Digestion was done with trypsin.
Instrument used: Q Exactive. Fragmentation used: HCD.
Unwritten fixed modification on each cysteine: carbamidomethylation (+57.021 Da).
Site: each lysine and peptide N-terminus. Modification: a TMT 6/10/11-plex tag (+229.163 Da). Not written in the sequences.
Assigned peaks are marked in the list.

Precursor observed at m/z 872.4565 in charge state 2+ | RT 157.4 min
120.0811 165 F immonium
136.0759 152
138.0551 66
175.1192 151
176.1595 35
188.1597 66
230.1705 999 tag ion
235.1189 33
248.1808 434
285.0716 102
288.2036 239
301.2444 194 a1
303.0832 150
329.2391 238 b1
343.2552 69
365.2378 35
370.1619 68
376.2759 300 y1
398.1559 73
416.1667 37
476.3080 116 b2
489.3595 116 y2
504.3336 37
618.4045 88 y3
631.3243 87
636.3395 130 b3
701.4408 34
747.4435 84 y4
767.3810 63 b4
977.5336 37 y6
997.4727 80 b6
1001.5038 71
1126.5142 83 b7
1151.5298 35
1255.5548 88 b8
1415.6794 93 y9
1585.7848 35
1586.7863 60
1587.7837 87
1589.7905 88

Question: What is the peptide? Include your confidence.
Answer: VFCMTEEELK
Confidence: 0.99
Could also be: none

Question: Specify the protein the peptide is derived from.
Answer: Actin-histidine N-methyltransferase (SETD3, Q86TU7), residues 387 to 396.

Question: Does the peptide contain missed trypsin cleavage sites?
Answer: None.

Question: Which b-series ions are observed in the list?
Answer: b1, b2, b3, b4, b6, b7 and b8.